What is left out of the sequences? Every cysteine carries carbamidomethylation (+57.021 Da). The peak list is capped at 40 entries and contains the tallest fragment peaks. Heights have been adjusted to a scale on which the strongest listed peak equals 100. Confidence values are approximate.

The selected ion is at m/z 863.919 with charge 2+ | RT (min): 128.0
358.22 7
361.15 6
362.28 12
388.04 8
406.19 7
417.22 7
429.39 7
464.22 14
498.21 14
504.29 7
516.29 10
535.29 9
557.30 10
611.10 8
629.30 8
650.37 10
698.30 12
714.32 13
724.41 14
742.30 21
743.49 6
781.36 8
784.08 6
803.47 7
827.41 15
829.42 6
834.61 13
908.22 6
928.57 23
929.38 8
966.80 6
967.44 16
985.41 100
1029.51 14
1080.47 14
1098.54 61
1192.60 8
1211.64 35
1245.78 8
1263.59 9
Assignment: TGEEVILGTEYAGEMK (confidence 0.99)
PTMs: none
Molecular formula: C74H119N17O28S
Theoretical neutral mass: 1725.8131 Da
Share of listed intensity explained: 74%
Bond coverage: 9 of 15
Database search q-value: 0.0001
Measured neutral mass: 1725.823 Da
Order not fixed by the main ion series: T1-E4, G13-K16
Annotated peaks: 464.22: y4, 535.29: y5 +A, 698.30: y6 +Y, 827.41: y7 +E, 928.57: y8 +T, 985.41: y9 +G, 1098.54: y10 +L, 1211.64: y11 +I, 417.22: b4, 516.29: b5 +V, 629.30: b6 +I, 742.30: b7 +L, 1029.51: b10 +GTE, 1192.60: b11 +Y, 1263.59: b12 +A, 967.44: y9-H2O, 1080.47: y10-H2O, 498.21: b5-H2O, 724.41: b7-H2O, 781.36: b8-H2O, 743.49: b7 iso1, 929.38: y8 iso1

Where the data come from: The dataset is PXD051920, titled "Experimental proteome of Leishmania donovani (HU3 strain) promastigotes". Source organism: Leishmania donovani. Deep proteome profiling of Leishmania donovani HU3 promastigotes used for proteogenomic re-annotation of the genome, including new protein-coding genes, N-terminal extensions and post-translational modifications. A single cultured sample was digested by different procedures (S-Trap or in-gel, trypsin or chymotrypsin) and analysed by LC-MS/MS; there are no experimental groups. Conditions of this sample: strain: HU3; material: promastigote cells; time: mid-logarithmic growth phase; medium: RPMI with 10% fetal bovine serum and hemin. The digestion used trypsin. The measurements were made on LTQ Orbitrap Velos. The fragment scans are low resolution (about ±0.5 m/z).